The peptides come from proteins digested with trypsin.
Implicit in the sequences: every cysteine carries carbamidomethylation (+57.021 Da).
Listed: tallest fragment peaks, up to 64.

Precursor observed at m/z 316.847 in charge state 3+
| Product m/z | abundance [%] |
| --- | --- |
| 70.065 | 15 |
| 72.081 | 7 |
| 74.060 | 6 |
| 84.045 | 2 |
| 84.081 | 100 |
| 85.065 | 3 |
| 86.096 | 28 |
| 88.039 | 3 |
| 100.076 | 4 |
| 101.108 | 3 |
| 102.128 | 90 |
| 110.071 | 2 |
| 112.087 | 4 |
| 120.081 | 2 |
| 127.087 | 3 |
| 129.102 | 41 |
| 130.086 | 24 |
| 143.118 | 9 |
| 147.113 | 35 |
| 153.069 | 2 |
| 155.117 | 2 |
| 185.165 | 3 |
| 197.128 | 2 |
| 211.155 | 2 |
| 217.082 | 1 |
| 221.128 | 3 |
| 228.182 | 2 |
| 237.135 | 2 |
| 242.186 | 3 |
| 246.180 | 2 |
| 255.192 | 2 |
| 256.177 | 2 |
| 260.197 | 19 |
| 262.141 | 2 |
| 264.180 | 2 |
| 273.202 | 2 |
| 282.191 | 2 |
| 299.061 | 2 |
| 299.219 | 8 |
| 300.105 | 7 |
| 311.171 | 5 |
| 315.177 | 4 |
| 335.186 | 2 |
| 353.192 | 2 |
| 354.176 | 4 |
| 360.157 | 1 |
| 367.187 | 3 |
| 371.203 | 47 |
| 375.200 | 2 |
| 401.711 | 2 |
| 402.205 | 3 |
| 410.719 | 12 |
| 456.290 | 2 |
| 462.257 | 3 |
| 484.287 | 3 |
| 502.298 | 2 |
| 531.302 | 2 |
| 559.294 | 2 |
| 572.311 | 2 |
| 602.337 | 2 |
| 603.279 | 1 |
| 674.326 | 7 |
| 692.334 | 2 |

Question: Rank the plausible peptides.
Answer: {"KASRPFDK": "very likely"}

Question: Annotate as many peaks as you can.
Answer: [(147.113, "y1"), (74.060, "y1²⁺"), (262.141, "y2"), (375.200, "y6²⁺"), (410.719, "y7²⁺"), (401.711, "b7²⁺"), (129.102, "y1-H2O"), (130.086, "y1-NH3"), (402.205, "y7-NH3²⁺"), (101.108, "a1"), (311.171, "precursor-NH3³⁺"), (70.065, "imm(P)"), (84.081, "imm(K-NH3)"), (88.039, "imm(D)"), (112.087, "imm(R-NH3)"), (120.081, "imm(F)")]

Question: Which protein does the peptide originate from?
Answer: 3-oxoacyl-[acyl-carrier-protein] synthase 2 (A0A2Z2P6C6, Helicobacter pylori), residues 222 to 229 (other genes whose proteins hold it: 38).

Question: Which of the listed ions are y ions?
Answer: y1, y2, y6 and y7.